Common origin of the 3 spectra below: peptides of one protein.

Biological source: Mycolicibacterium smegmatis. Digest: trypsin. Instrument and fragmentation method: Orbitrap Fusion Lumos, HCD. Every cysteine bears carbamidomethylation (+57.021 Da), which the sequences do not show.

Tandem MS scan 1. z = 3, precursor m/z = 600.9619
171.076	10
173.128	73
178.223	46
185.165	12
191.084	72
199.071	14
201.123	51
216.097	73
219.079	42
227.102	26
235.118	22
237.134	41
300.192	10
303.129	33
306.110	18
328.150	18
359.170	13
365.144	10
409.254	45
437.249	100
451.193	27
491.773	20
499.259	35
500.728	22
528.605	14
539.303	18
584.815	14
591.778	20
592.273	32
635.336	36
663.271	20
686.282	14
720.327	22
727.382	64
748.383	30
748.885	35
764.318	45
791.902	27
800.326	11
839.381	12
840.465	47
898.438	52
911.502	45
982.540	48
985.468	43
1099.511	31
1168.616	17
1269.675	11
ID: SMSPETWAALSTHLNR
Conf.: 99%
Annotated peaks: a2 191.084, b2 219.079, b3 306.110, int PET 328.150, int TWA 359.170, y9^2 491.773, y13^3 499.259, y4 539.303, y10^2 584.815, y11^2 635.336, y6 727.382, y13^2 748.383, y13^2 isotope 748.885, y14^2 791.902, y7 840.465, y8 911.502, y9 982.540, y10 1168.616, y11 1269.675

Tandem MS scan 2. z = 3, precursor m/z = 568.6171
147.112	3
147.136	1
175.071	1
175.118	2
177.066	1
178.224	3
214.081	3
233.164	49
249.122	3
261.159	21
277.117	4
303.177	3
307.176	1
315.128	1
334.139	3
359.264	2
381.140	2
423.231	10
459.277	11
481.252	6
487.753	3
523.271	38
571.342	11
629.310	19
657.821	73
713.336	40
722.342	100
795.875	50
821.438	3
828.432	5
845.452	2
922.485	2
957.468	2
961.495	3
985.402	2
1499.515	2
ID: IFEGPDAEGLTDRQR
Conf.: 99%
Annotated peaks: y1 175.118, a2 233.164, int FE-28 249.122, b2 261.159, int FE 277.117, y2 303.177, int FEG 334.139, y7^2 423.231, y3 459.277, y8^2 487.753, y9^2 523.271, y11^2 629.310, y12^2 657.821, y13-18^2 713.336, y13^2 722.342, y14^2 795.875, y7-17 828.432, y7 845.452, y8-17 957.468

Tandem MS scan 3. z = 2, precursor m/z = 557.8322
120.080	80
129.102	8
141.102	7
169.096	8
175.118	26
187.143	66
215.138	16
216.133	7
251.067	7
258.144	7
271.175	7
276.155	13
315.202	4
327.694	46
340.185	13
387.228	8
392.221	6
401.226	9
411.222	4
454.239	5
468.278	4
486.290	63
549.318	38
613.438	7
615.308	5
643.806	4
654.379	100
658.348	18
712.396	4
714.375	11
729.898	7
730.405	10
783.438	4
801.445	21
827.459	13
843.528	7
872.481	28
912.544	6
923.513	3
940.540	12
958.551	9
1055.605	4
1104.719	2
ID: RDTELVILR
Conf.: 99%
Annotated peaks: y1 175.118, y2-17 271.175, precursor-17^2 549.318, y5 613.438, b5 615.308, b6 714.375, b7 827.459, y7 843.528, a8 912.544, b8-17 923.513, b8 940.540, y8 958.551

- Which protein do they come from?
  Carboxymuconolactone decarboxylase (MSMEI_0884, I7G4D8).

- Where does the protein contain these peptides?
  RDTELVILR (73-81), IFEGPDAEGLTDRQR (112-126), SMSPETWAALSTHLNR (140-155).

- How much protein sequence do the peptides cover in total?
  The sequence coverage is 40 of 186 residues, equal to 22%.